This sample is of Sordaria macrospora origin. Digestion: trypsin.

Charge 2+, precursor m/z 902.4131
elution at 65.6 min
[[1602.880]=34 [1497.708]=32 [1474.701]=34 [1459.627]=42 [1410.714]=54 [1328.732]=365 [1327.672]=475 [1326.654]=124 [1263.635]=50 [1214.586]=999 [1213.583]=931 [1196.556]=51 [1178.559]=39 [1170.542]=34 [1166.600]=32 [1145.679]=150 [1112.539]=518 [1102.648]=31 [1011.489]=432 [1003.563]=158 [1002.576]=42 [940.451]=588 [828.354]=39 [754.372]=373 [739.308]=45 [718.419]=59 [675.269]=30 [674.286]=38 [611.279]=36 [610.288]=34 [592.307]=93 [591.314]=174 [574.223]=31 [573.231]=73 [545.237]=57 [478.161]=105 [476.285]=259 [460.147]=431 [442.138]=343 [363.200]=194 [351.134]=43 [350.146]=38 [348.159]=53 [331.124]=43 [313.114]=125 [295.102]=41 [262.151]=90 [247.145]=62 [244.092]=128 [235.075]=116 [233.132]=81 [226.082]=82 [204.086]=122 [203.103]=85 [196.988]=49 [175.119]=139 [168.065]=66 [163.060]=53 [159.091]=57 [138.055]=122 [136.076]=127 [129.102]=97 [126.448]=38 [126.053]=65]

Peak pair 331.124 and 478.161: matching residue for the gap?
gap=147.037; residue=methionine (M) with oxidation; residue mass=147.035

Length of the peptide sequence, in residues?
Number of residues: 15.

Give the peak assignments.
{"175.119": "y1", "262.151": "y2", "363.200": "y3", "476.285": "y4", "591.314": "y5", "754.372": "y6", "940.451": "y7", "1011.489": "y8", "1112.539": "y9", "1213.583": "y10", "1326.654": "y11", "244.092": "b2", "331.124": "b3", "478.161": "b4", "1196.556": "y10-NH3", "226.082": "b2-H2O", "313.114": "b3-H2O", "460.147": "b4-H2O", "573.231": "b5-H2O", "574.223": "b5-NH3", "674.286": "b6-H2O", "675.269": "b6-NH3", "203.103": "internal-TT", "235.075": "internal-SM[+15.9949]", "348.159": "internal-SM[+15.9949]I", "136.076": "immonium Y", "159.091": "immonium W", "1214.586": "y10+i"}

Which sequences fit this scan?
1. ENSM[+15.9949]ITTAWYDITSR (confidence 0.99)

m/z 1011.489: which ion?
The peak at m/z 1011.489 is assigned to y8, which represents the last 8 residues (AWYDITSR), charge 1+.

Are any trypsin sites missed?
Count: 0.

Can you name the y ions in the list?
y1, y2, y3, y4, y5, y6, y7, y8, y9, y10 and y11.

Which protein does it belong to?
Uncharacterized protein (SMACR_02309, A0A8S8ZVT0), residues 704 to 718.